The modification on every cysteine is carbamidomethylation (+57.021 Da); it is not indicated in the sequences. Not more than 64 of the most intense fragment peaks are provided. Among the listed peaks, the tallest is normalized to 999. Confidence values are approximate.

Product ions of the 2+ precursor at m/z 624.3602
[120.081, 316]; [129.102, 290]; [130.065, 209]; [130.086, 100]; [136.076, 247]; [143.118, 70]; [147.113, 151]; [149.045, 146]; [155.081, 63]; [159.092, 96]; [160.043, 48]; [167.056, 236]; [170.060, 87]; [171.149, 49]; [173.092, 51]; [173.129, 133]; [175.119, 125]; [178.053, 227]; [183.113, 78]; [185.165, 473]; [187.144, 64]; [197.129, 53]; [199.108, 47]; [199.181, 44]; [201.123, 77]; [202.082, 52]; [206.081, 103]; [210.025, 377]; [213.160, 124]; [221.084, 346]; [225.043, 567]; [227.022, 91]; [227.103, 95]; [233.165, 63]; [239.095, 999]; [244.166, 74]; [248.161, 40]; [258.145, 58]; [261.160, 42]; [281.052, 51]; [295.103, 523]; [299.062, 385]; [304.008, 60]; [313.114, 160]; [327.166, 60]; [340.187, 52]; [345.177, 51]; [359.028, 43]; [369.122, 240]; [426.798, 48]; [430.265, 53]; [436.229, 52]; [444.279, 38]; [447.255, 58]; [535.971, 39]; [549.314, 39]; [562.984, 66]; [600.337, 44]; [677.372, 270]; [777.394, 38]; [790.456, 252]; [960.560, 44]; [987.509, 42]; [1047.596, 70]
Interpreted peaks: 120.081 -> imm(F), 173.129 -> a(2), 175.119 -> y(1), 183.113 -> b(2)-18, 201.123 -> b(2), 327.166 -> b(4)-18, 345.177 -> b(4), 436.229 -> y(4), 549.314 -> y(5), 677.372 -> y(7), 790.456 -> y(8), 960.560 -> y(10), 1047.596 -> y(11)
Proposed sequence: LSSGILGAIGFGR
Estimated confidence: firm
Competing matches: nothing close
Modified residues: none; Theoretical neutral mass: 1246.7034 Da; Explained intensity: 17%; Bond coverage: 8 of 12; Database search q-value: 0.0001; Neutral mass: 1246.706 Da; Order not fixed by the main ion series: L1-S2, G7-A8, G10-G12

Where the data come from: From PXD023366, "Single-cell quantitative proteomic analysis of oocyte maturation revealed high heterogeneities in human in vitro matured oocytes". The sample analysed here came from Homo sapiens. Recorded for this sample: material: oocyte (single cell); time: germinal vesicle stage; treatment: none (immature). Digest: trypsin. Fragmentation by HCD; spectra measured on Q Exactive HF.